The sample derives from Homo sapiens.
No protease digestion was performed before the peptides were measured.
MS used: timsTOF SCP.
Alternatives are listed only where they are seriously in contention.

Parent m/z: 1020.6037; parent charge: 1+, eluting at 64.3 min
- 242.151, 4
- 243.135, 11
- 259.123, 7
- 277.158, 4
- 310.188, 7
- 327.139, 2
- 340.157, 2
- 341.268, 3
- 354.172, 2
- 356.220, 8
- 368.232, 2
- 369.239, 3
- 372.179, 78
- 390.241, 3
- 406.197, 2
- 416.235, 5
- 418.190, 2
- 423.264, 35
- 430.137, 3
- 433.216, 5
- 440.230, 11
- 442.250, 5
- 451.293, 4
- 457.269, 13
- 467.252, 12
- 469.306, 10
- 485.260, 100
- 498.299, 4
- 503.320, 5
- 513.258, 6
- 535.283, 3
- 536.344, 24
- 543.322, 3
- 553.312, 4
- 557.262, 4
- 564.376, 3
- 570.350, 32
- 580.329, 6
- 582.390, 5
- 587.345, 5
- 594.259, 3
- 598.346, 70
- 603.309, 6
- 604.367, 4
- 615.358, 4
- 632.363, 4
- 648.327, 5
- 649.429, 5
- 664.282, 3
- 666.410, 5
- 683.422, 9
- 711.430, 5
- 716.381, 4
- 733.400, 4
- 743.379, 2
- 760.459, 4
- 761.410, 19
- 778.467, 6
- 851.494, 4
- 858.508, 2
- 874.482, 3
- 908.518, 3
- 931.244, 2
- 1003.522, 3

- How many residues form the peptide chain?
  8 residues.

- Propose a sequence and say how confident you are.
  IEELLLYK
Certainty: 99%

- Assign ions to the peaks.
  423.264 [y(3)], 536.344 [y(4)], 649.429 [y(5)], 778.467 [y(6)], 243.135 [b(2)], 372.179 [b(3)], 485.260 [b(4)], 598.346 [b(5)], 711.430 [b(6)], 874.482 [b(7)], 760.459 [y(6)-H2O], 467.252 [b(4)-H2O], 580.329 [b(5)-H2O], 457.269 [a(4)], 570.350 [a(5)], 277.158 [internal LY], 356.220 [internal ELL], 390.241 [internal LLY], 469.306 [internal ELLL], 503.320 [internal LLLY]